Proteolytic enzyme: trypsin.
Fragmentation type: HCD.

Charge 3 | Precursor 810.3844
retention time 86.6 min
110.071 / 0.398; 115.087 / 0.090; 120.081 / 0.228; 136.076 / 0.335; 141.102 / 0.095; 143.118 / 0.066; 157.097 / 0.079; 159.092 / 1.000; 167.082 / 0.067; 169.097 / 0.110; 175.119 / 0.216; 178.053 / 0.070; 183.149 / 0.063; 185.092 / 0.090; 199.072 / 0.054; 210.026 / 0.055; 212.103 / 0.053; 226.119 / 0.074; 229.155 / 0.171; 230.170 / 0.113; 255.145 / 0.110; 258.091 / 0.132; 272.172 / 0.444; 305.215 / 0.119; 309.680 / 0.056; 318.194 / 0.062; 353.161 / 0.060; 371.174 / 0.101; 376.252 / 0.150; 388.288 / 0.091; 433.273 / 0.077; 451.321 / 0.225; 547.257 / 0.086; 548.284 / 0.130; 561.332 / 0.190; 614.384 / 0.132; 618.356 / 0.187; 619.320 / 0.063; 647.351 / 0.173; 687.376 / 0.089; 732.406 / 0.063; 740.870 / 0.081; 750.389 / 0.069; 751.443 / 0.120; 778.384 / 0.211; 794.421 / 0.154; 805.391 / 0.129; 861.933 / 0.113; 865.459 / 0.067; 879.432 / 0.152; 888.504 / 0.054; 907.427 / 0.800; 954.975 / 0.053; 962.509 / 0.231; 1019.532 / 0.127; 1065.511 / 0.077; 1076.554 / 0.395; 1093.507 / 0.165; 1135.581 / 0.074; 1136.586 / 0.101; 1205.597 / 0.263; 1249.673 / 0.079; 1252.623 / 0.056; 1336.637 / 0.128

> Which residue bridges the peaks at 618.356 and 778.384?
The interval measures 160.028 and matches cysteine (C) with carbamidomethylation, residue mass 160.031.

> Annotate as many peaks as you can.
175.119  y1
272.172  y2
548.284  y4
647.351  y5
794.421  y6
865.459  y7
962.509  y8
1019.532  y9
1076.554  y10
1205.597  y11
1336.637  y12
376.252  b1
433.273  b2
561.332  b3
618.356  b4
778.384  b5
907.427  b6
1093.507  b7
255.145  y2-NH3
750.389  a5
879.432  a6
1065.511  a7
141.102  int(PA-CO)
169.097  int(PA)
212.103  int(GGP)
226.119  int(GPA)
120.081  Imm-F
159.092  Imm-W
305.215  cleaved tag

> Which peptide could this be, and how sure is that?
  [TMTpro]-AGQGC[Carbamidomethyl]EWMEGGPAFVFEPR (near certain)

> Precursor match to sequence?
+2.0 ppm, based on a calculated m/z of 810.3828.

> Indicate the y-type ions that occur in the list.
y1, y2, y4, y5, y6, y7, y8, y9, y10, y11 and y12.